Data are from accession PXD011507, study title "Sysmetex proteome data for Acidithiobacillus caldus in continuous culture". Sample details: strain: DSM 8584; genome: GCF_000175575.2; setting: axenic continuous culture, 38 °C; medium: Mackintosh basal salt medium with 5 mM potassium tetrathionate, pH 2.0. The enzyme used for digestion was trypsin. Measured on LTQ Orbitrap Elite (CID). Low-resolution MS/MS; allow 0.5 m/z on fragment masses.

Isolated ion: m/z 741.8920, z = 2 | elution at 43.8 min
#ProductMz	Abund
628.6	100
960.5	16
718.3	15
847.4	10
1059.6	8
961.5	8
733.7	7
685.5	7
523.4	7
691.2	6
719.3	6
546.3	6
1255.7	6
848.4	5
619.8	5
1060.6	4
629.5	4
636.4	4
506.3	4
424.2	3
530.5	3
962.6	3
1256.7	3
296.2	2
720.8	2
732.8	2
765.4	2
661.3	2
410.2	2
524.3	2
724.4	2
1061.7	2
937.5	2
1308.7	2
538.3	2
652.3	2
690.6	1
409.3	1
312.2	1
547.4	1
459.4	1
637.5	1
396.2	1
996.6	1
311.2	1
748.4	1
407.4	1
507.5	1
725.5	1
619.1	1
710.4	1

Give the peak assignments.
- 312.2: y2 +HR
- 546.3: y4 +SF
- 661.3: y5 +D
- 718.3: y6 +G
- 847.4: y7 +E
- 960.5: y8 +I
- 1059.6: y9 +V
- 530.5: y9^2
- 1255.7: y11 +PV
- 628.6: y11^2
- 685.5: y12^2 +N
- 424.2: b4
- 523.4: b5 +V
- 636.4: b6 +I
- 765.4: b7 +E
- 937.5: b9 +GD
- 1308.7: b12 +SFH
- 506.3: b5-17
- 507.5: b5-17 isotope
- 524.3: b5 isotope
- 547.4: y4 isotope
- 637.5: b6 isotope
- 719.3: y6 isotope
- 848.4: y7 isotope
- 961.5: y8 isotope
- 1060.6: y9 isotope
- 1256.7: y11 isotope

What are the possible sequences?
INPVVIEGDSFHR
Chance of being right: 0.99

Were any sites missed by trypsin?
The peptide contains none.

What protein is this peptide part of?
Phosphoribulokinase (BAE27_08340, A0A1E7YM60), residues 34 to 46.